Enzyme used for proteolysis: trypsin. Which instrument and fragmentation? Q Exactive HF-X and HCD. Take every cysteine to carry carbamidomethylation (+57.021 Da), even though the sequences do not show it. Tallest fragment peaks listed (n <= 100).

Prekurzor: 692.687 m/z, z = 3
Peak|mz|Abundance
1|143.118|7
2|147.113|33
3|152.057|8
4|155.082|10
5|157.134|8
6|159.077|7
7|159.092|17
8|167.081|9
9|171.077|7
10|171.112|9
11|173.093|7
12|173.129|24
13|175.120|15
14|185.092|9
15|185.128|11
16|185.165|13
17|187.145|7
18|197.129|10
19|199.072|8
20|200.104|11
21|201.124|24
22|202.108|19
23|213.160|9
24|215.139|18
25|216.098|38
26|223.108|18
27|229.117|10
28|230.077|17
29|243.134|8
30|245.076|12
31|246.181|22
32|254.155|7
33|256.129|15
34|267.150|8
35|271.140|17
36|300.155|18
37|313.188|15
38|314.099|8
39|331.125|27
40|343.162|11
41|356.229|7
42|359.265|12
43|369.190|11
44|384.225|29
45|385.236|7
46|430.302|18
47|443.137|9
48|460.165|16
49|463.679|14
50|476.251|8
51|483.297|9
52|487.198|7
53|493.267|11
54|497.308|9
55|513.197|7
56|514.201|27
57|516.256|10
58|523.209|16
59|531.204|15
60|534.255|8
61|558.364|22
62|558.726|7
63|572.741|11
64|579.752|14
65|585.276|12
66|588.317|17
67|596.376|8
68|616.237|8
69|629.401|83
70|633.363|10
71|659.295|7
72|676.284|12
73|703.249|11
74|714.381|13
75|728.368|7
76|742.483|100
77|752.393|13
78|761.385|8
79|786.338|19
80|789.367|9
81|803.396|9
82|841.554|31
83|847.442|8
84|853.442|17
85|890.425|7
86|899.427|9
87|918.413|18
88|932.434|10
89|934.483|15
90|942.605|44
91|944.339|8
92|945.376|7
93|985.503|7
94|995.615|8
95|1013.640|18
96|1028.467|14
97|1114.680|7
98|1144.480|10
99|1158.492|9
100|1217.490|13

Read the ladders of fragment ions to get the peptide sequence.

Precursor m/z 692.687 at 3+ works out to 2075.039 Da neutral mass.

y series | from C-terminus | start H2O + H+ (19.018):
y1 147.113: +128.095 = K
y2 246.181: +99.068 = V
y3 359.265: +113.084 = L/I
y4 430.302: +71.037 = A
y5 558.364: +128.062 = Q
y6 629.401: +71.037 = A
y7 742.483: +113.082 = L/I
y8 841.554: +99.071 = V
y9 942.605: +101.051 = T
y10 1013.640: +71.035 = A
y11 1114.680: +101.040 = T
Final y -> MH+: 961.37 = a gap (residues unknown)

Stepping through the b ions from the N-terminus, beginning from a proton (1.007):
b2 216.098: +215.091 = possibly N + T, or Q + S
b3 331.125: +115.027 = D
b4 460.165: +129.040 = E
b5 531.204: +71.039 = A
b7 703.249: +172.045 = possibly D + G

From b 703.249, y 1114.680 and the neutral mass: 259.12 = possibly K + M

What the steps support is <215.091>DEA<172.045><259.12>TATVLAQALVK; they leave the rest open. L stands for leucine or isoleucine, which have the same mass.

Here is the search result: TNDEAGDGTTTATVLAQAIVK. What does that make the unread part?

TN weighs 215.091, for the gap of 215.091.
GD weighs 172.048, for the gap of 172.045.
GTT weighs 259.117, for the gap of 259.12.
The whole peptide comes to 2075.038 Da, against 2075.039 measured.

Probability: 99%
Fragment assignments: 147.113 [y1] | 199.072 [b2-NH3] | 216.098 [b2] | 230.077 [internal GDG] | 246.181 [y2] | 271.140 [internal AQA] | 313.188 [internal LAQ] | 314.099 [b3-NH3] | 331.125 [b3] | 359.265 [y3] | 384.225 [internal LAQA] | 430.302 [y4] | 443.137 [b4-NH3] | 460.165 [b4] | 513.197 [b5-H2O] | 531.204 [b5] | 558.364 [y5] | 629.401 [y6] | 703.249 [b7] | 742.483 [y7] | 841.554 [y8] | 942.605 [y9] | 995.615 [y10-H2O] | 1013.640 [y10] | 1114.680 [y11] | 1217.490 [b13-H2O]